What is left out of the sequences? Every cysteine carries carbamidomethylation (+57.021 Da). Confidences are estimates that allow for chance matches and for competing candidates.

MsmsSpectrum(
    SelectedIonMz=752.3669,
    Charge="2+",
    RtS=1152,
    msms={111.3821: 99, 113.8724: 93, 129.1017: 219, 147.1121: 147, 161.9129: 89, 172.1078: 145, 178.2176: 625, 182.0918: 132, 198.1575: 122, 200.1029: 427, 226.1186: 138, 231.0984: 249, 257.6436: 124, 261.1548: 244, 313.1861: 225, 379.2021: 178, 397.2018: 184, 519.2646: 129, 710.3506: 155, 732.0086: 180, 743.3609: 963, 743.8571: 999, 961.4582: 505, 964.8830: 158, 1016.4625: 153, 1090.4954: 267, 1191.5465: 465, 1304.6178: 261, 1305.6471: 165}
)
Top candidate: QALTESQNEELNK, 99%
Elemental formula: C61H102N18O26 | Bonds covered: 6 of 12 | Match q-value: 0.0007 | Peptide ends: one end was not made by the enzyme | Residues the ladder does not order: Q1-A2, S6-L11
Ions assigned: y1-H2O 129.1017, y1 147.1121, a2 172.1078, b2-H2O 182.0918, b2 200.1029, int. TE 231.0984, y2 261.1548, b3 313.1861, b4-NH3 397.2018, precursor-H2O²⁺ 743.3609, precursor-NH3²⁺ 743.8571, y8 961.4582, y9 1090.4954, y10 1191.5465, y11 1304.6178

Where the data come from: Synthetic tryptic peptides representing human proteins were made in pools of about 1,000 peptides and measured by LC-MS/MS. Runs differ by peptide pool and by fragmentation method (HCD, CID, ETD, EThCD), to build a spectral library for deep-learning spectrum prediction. Experimental condition: run type: standard; material: synthetic tryptic peptide pool. The fragmentation method was HCD, and the measurements were made on Orbitrap Fusion ETD. Sample: chemically synthesised peptides.